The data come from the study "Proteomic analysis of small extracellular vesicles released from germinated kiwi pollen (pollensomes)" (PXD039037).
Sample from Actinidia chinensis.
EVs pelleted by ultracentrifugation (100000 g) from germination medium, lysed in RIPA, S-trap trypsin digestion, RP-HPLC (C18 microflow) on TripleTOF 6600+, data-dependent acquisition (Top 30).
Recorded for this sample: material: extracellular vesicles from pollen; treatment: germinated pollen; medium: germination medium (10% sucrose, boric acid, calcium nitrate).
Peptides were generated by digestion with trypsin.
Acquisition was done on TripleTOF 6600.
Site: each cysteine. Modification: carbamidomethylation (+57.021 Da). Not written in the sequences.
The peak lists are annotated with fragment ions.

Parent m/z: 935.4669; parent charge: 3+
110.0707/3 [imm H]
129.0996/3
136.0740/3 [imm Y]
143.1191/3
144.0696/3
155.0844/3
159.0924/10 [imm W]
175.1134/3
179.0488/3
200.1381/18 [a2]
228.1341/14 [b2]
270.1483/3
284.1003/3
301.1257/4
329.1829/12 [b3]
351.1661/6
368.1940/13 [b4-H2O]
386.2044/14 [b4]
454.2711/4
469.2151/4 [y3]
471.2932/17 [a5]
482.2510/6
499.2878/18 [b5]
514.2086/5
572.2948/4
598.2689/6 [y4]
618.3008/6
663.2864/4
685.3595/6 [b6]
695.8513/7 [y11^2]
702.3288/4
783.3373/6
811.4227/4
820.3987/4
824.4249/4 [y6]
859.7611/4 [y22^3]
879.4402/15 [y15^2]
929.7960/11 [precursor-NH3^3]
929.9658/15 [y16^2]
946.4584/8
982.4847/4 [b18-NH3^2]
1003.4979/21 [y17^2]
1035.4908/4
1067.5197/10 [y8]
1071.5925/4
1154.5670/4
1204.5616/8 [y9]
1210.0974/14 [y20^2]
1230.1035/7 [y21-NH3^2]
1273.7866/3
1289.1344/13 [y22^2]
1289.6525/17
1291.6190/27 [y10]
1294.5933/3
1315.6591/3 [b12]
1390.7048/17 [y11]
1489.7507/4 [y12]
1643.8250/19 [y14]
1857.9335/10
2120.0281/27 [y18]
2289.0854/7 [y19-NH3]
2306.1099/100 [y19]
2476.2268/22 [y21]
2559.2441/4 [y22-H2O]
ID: NLTGIWNFTNPGVVSHNEILEMYR
Conf.: very strong
Modifications: none; Theoretical neutral mass: 2803.3752 Da; Intensity explained: 79%; Measured neutral mass: 2803.379 Da